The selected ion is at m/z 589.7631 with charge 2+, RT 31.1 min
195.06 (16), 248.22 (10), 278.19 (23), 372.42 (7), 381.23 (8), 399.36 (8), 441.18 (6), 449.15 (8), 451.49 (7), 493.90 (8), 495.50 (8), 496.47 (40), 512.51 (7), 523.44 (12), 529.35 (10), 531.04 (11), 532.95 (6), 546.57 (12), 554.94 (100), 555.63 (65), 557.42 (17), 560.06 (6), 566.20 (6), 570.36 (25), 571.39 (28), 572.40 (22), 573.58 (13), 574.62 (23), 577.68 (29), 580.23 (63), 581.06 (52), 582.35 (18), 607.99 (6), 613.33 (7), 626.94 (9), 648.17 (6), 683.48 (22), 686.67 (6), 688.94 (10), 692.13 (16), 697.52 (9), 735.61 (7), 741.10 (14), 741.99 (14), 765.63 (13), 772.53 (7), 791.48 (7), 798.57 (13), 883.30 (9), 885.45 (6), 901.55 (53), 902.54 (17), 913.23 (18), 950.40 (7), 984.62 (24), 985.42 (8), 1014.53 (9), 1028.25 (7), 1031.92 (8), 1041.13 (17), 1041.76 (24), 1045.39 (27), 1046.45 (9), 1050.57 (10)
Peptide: HGADDYLEMK
ID confidence: secure
Mods: none | Chemical formula: C50H75N13O18S | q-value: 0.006 | Protein match: Succinate-semialdehyde dehydrogenase [NAD(P)+] (gabD2, Q1MN63) | Position in protein: 477-486 | Neutral mass: 1177.512 Da
Marked peaks: b2 (195.06), b3-H2O (248.22), y2 (278.19), b4 (381.23), b5 (496.47), y5 (683.48), b7 (772.53), y6 (798.57), b8 (901.55), b8 13C (902.54), y8 (984.62), y8 13C (985.42), b9-H2O (1014.53), y9 (1041.76)

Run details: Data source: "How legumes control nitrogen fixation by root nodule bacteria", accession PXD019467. Taxon: Rhizobium johnstonii 3841. Experimental condition: strain: 3841; material: bacterial cells (nodule bacteroids mixed with free-living cells); mix: unlabelled pea nodule bacteroids vs 15N-labelled free-living cells (AMS with succinate). Digestion was done with trypsin. Acquired on LTQ Orbitrap with CID. Fragment m/z values are accurate only to about 0.5.